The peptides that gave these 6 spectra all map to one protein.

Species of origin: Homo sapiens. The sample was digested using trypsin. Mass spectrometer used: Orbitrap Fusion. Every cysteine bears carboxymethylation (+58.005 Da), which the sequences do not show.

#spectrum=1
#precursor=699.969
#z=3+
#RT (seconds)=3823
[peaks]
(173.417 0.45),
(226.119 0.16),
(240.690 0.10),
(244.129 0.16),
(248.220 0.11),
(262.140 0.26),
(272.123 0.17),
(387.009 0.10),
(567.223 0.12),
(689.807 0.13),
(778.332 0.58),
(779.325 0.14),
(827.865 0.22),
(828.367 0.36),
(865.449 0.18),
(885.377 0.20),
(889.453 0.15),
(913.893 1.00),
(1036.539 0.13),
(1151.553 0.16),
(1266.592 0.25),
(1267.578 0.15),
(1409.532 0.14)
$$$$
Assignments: {"244.129": "a_3", "262.140": "y_2", "272.123": "b_3", "778.332": "y_13 2+", "827.865": "y_14 2+", "828.367": "y_14 2+ iso1", "885.377": "y_15 2+", "889.453": "y_8", "913.893": "y_16 2+", "1036.539": "y_9", "1151.553": "y_10", "1266.592": "y_11"}
Peptide matches:
* DGVGDVCQDDFDADKVVDK 0.99

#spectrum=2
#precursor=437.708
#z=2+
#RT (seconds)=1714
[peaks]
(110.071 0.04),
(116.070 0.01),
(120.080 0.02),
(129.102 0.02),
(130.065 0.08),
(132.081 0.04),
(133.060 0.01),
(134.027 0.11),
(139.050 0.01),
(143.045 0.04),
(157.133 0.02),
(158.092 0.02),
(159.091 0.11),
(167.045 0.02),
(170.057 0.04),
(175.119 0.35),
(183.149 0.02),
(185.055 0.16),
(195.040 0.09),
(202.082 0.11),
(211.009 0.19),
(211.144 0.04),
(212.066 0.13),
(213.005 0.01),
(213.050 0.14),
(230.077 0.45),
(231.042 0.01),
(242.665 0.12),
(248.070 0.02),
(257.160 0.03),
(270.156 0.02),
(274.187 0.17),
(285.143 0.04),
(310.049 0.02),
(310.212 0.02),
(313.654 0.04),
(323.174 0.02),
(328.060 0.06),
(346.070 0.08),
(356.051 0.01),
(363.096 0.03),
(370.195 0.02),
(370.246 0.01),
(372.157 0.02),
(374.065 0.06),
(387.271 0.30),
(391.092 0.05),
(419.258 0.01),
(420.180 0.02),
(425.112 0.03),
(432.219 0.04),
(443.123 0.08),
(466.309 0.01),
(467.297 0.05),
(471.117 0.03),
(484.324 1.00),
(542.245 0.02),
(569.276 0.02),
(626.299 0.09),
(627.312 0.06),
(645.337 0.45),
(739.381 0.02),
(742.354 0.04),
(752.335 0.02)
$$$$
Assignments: {"158.092": "y_1-NH3", "175.119": "y_1", "183.149": "int. PL-CO", "202.082": "a_2", "211.144": "int. PL", "212.066": "b_2-H2O", "213.050": "b_2-NH3", "230.077": "b_2", "242.665": "y_4 2+", "257.160": "y_2-NH3", "274.187": "y_2", "310.212": "int. PLV", "323.174": "y_5 2+", "363.096": "a_3", "370.246": "y_3-NH3", "372.157": "int. CPL", "374.065": "b_3-NH3", "387.271": "y_3", "391.092": "b_3", "466.309": "y_4-H2O", "467.297": "y_4-NH3", "471.117": "b_4-NH3", "484.324": "y_4", "645.337": "y_5", "742.354": "y_6-NH3"}
Peptide matches:
* DNCPLVR 0.99

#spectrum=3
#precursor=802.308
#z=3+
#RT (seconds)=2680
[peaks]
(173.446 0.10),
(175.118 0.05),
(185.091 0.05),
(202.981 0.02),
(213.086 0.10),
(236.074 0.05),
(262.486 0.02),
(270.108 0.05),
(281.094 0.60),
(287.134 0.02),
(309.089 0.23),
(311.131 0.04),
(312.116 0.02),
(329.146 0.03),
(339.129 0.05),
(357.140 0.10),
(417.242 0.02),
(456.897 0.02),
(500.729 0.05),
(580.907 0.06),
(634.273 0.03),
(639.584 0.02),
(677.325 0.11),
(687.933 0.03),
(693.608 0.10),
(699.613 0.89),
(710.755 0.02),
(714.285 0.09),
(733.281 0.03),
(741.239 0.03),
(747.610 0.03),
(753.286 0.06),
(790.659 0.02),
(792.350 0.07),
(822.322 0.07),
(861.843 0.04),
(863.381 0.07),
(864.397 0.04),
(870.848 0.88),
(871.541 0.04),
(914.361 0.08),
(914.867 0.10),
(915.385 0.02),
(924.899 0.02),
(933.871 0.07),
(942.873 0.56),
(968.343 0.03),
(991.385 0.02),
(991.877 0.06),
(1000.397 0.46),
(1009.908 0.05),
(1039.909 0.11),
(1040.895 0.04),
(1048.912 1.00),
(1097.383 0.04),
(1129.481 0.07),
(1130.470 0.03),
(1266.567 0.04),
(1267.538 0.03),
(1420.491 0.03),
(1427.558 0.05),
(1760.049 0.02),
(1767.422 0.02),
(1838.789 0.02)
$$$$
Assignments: {"175.118": "y_1", "185.091": "int. SP", "213.086": "int. PD", "270.108": "int. PDG", "281.094": "a_2", "287.134": "y_2-NH3", "309.089": "b_2", "329.146": "int. GSPS", "357.140": "int. PDGS", "417.242": "y_3", "500.729": "y_8 2+", "677.325": "y_5", "699.613": "y_18 3+", "714.285": "y_11 2+", "753.286": "y_19 3+", "792.350": "y_6", "822.322": "y_13 2+", "861.843": "y_14-H2O 2+", "863.381": "y_7", "870.848": "y_14 2+", "914.361": "y_15 2+", "914.867": "y_15 2+ iso1", "933.871": "y_16-H2O 2+", "942.873": "y_16 2+", "991.385": "y_17-H2O 2+", "991.877": "y_17-NH3 2+", "1000.397": "y_17 2+", "1039.909": "y_18-H2O 2+", "1048.912": "y_18 2+", "1129.481": "y_9", "1427.558": "y_11"}
Peptide matches:
* FCPDGSPSECHEHADCVLER 0.99

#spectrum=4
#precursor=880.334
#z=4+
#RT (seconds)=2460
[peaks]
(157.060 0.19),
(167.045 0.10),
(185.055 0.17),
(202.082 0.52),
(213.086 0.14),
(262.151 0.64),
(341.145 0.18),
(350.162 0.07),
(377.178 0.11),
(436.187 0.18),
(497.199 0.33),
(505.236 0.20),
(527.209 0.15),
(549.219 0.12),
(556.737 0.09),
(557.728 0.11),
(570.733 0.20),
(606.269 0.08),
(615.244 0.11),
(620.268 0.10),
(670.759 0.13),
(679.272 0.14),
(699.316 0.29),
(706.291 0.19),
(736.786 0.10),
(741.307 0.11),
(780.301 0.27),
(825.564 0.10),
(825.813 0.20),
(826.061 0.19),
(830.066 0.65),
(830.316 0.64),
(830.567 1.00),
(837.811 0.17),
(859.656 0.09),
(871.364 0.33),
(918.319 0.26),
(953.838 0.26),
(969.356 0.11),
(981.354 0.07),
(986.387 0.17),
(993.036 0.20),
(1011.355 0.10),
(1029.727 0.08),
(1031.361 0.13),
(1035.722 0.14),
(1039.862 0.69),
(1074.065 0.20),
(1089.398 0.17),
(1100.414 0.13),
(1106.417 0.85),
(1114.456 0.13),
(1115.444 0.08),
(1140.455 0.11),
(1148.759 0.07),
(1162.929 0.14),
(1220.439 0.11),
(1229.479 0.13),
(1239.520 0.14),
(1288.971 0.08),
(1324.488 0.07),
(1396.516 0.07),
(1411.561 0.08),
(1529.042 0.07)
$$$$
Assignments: {"185.055": "b_2-NH3", "202.082": "b_2", "213.086": "int. PD", "262.151": "y_2", "341.145": "int. PDQ", "350.162": "y_6 2+", "377.178": "y_3", "436.187": "y_8 2+", "505.236": "y_4", "527.209": "int. PDQAD", "549.219": "y_10-NH3 2+", "557.728": "y_10 2+", "615.244": "y_11 2+", "670.759": "y_12-NH3 2+", "679.272": "y_12 2+", "699.316": "y_6", "736.786": "y_13 2+", "780.301": "y_14 2+", "830.066": "y_30 4+", "830.316": "y_30 4+ iso1", "830.567": "y_30 4+ iso2", "837.811": "y_15 2+", "859.656": "y_23 3+", "871.364": "y_8", "918.319": "y_16 2+", "953.838": "y_17 2+", "969.356": "y_26 3+", "986.387": "y_9", "993.036": "y_27 3+", "1011.355": "y_18 2+", "1031.361": "y_19-NH3 2+", "1035.722": "y_28 3+", "1039.862": "y_19 2+", "1074.065": "y_29 3+", "1089.398": "y_20 2+", "1106.417": "y_30 3+", "1114.456": "y_10", "1162.929": "y_21 2+", "1220.439": "y_22 2+", "1229.479": "y_11", "1288.971": "y_23 2+", "1324.488": "b_24 2+"}
Peptide matches:
* SNPDQADVDHDFVGDACDSDQDQDGDGHQDSR 0.99

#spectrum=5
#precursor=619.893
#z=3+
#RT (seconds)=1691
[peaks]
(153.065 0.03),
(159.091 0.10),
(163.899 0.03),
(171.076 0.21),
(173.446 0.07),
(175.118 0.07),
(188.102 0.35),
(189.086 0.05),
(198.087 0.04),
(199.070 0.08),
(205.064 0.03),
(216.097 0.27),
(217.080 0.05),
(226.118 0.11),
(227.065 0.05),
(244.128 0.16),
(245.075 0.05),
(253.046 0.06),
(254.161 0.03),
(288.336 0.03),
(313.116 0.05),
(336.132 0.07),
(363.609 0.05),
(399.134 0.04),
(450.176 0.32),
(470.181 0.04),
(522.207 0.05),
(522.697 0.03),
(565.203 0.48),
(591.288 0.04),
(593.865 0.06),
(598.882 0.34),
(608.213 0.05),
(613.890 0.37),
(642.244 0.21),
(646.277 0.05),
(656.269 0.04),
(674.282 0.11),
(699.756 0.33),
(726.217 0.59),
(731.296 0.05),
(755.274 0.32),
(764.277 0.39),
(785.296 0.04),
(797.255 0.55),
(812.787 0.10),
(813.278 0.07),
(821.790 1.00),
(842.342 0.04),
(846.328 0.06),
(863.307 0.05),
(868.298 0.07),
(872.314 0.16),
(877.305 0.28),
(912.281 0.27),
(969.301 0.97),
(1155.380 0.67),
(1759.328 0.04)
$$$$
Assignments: {"159.091": "W immonium", "175.118": "y_1", "188.102": "a_2", "198.087": "b_2-H2O", "199.070": "b_2-NH3", "216.097": "b_2", "217.080": "y_3-NH3 2+", "227.065": "int. DE-H2O", "244.128": "int. DK", "245.075": "int. DE", "313.116": "b_3-H2O", "336.132": "y_2", "363.609": "y_5 2+", "399.134": "y_6 2+", "450.176": "y_3", "522.207": "b_9-H2O 2+", "522.697": "b_9-NH3 2+", "565.203": "y_4", "613.890": "prec-H2O 3+", "642.244": "y_10 2+", "699.756": "y_11 2+", "726.217": "y_5", "755.274": "y_12-H2O 2+", "764.277": "y_12 2+", "797.255": "y_6", "812.787": "y_13-H2O 2+", "813.278": "y_13-NH3 2+", "821.790": "y_13 2+", "863.307": "y_14-H2O 2+", "872.314": "y_14 2+", "912.281": "y_7", "969.301": "y_8", "1155.380": "y_9"}
Peptide matches:
* NTDEDKWGDACDNCR 0.99

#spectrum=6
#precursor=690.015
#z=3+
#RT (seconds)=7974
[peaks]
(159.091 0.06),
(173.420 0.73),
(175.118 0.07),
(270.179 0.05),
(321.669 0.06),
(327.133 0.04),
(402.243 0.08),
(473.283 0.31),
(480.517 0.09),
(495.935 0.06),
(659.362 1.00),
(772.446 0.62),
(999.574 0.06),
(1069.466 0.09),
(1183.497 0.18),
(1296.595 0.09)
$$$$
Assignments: {"159.091": "W immonium", "175.118": "y_1", "270.179": "b_3", "321.669": "y_5-NH3 2+", "402.243": "y_3", "473.283": "y_4", "659.362": "y_5", "772.446": "y_6", "999.574": "y_8", "1069.466": "b_9", "1183.497": "b_10", "1296.595": "b_11"}
Peptide matches:
* LGVFCFSQENIIWANLR 0.99

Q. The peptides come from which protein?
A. Cartilage oligomeric matrix protein (COMP, P49747).

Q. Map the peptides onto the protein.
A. FCPDGSPSECHEHADCVLER (228-247), DNCPLVR (326-332), NTDEDKWGDACDNCR (338-352), SNPDQADVDHDFVGDACDSDQDQDGDGHQDSR (414-445), DGVGDVCQDDFDADKVVDK (498-516), LGVFCFSQENIIWANLR (722-738).

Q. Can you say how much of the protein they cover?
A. 15% (110 of 757 residues).